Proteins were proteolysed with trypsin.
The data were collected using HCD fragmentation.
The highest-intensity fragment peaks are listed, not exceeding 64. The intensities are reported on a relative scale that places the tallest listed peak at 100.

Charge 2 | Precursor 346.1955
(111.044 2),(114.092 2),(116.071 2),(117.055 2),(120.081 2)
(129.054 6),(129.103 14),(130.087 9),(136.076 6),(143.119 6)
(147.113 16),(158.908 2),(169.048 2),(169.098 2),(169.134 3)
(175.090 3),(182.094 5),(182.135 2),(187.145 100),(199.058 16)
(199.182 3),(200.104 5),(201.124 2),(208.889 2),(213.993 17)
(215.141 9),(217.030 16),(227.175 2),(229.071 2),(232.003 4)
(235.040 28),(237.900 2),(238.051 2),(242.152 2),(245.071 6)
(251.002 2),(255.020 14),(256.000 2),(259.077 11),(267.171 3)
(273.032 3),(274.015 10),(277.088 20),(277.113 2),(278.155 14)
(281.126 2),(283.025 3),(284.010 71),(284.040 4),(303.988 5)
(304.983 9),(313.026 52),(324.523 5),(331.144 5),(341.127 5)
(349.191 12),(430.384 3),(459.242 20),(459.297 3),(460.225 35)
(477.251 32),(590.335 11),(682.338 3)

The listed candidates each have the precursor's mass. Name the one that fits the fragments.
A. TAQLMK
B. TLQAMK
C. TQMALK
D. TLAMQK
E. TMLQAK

Answer: B, TLQAMK. Looking at matched b and y ions, we get 3 for A, 6 for B, 2 for C, 4 for D and 3 for E.

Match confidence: high
Ion assignments:
m/z 187.145: a2
m/z 460.225: y4-NH3
m/z 477.251: y4
m/z 459.242: y4-H2O
m/z 147.113: y1
m/z 278.155: y2
m/z 129.103: y1-H2O
m/z 349.191: y3
m/z 590.335: y5
m/z 215.141: b2
m/z 130.087: y1-NH3
m/z 331.144: internal QAM